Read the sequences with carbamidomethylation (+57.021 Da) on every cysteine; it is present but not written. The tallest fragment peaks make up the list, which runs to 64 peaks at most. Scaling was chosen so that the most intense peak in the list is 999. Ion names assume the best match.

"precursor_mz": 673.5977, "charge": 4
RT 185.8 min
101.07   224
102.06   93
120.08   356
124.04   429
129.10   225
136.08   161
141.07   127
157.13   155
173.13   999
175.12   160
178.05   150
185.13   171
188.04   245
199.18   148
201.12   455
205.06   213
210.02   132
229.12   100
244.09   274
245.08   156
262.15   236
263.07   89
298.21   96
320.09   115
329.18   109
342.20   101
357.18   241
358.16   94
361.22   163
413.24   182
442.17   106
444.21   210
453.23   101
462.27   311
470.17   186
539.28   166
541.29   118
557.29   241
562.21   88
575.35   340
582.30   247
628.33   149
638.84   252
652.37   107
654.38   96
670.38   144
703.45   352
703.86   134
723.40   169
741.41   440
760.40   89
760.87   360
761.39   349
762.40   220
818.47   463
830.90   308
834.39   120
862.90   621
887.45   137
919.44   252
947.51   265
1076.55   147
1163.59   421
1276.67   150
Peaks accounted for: 101.07 [Imm-Q]; 102.06 [Imm-E]; 157.13 [int(IA-CO)]; 173.13 [a(2)]; 175.12 [y(1)]; 185.13 [int(IA)]; 201.12 [b(2)]; 205.06 [int(GM[Oxidation])]; 229.12 [int(DI)]; 244.09 [int(QD)]; 245.08 [int(DE)]; 262.15 [y(2)]; 263.07 [int(M[Oxidation]D)]; 298.21 [int(IIA)]; 320.09 [int(GM[Oxidation]D)]; 329.18 [b(3)]; 342.20 [int(DII)]; 357.18 [int(LQD)]; 358.16 [int(DEL)]; 361.22 [y(3)]; 413.24 [int(DIIA)]; 444.21 [b(4)]; 462.27 [y(4)]; 539.28 [b(5)-H2O]; 557.29 [b(5)]; 575.35 [y(5)]; 582.30 [y(10)++]; 638.84 [y(11)++]; 652.37 [b(6)-H2O]; 670.38 [b(6)]; 723.40 [b(7)-H2O]; 741.41 [b(7)]; 760.87 [y(13)++]; 818.47 [y(7)]; 830.90 [y(15)-CH4SO++]; 834.39 [y(14)++]; 862.90 [y(15)++]; 919.44 [y(16)++]; 947.51 [y(8)]; 1076.55 [y(9)]; 1163.59 [y(10)]; 1276.67 [y(11)]
First choice: SLQDIIAILGM[Oxidation]DELSEEDKLTVSR
Confidence in the match: 99%
Other contenders: none close
Elemental formula: C114H195N29O43S | Monoisotopic mass: 2690.3684 Da | Backbone bonds with an ion: 20 of 23

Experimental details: Species listed for the study: Homo sapiens and Mus musculus. The protease here was trypsin. Data acquired on Q Exactive.